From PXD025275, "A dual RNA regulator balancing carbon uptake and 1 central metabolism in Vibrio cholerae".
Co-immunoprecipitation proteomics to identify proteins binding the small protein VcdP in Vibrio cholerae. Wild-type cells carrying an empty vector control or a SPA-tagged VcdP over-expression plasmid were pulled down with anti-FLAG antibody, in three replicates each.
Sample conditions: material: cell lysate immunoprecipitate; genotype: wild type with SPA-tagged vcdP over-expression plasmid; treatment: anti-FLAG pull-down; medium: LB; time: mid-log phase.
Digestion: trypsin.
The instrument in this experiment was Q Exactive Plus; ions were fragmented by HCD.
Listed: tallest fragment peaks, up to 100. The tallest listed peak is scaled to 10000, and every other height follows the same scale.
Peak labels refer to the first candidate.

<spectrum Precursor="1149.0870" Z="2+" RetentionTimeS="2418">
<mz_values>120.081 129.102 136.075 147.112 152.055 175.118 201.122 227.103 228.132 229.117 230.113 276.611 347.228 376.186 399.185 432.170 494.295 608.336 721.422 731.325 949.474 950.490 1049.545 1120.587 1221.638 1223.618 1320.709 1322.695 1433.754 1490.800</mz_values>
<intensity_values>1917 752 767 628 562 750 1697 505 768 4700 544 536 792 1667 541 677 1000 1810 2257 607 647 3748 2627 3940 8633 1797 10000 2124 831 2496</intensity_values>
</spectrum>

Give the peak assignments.
147.112: y1 +K
347.228: y3 +SL
494.295: y4 +F
608.336: y5 +N
721.422: y6 +L
950.490: y8 +ND
1049.545: y9 +V
1120.587: y10 +A
1221.638: y11 +T
1320.709: y12 +V
1490.800: y14 +GI
229.117: b2 +VE
376.186: b3 +F
129.102: y1-H2O
201.122: a2
228.132: internal LN
230.113: internal TQ
432.170: internal STQD
120.081: immonium F

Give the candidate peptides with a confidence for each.
VEFSTQDGIVTAVNDLNFSLK [firm]

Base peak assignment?
At m/z 1320.709 the ion is y12, which denotes the last 12 residues (VTAVNDLNFSLK), charge 1+.

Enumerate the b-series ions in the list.
b2 and b3.

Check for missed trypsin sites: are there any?
No, none.